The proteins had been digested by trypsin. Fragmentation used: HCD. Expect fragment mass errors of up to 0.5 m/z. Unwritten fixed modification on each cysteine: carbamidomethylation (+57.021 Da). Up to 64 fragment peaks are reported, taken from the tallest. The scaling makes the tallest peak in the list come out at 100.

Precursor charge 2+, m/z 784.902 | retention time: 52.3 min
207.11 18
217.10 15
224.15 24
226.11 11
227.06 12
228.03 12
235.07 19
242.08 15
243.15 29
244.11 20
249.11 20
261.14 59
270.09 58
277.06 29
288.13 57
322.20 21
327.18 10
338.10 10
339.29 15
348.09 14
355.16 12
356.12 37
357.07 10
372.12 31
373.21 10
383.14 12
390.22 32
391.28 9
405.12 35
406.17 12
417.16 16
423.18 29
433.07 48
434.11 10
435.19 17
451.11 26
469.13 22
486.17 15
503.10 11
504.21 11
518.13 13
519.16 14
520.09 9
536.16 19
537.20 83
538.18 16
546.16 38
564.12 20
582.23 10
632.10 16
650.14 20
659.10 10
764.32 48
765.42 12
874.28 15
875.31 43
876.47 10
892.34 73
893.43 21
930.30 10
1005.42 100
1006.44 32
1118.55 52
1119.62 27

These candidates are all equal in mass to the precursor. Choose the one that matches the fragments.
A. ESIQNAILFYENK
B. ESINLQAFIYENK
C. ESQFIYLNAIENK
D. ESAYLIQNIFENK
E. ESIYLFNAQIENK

Option D, ESAYLIQNIFENK. Ion types: b and y; matched: 3 for A, 3 for B, 4 for C, 14 for D and 4 for E.

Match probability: 0.99
Fragment assignments: 217.10 b2; 243.15 y2-H2O; 261.14 y2; 270.09 b3-H2O; 288.13 b3; 372.12 y3-H2O; 373.21 y3-H2O iso1; 390.22 y3; 391.28 y3 iso1; 423.18 a4; 433.07 b4-H2O; 434.11 b4-H2O iso1; 451.11 b4; 519.16 y4-H2O; 536.16 a5; 537.20 y4; 538.18 y4 iso1; 546.16 b5-H2O; 564.12 b5; 650.14 y5; 764.32 y6; 765.42 y6 iso1; 892.34 y7; 893.43 y7 iso1; 1005.42 y8; 1006.44 y8 iso1; 1118.55 y9; 1119.62 y9 iso1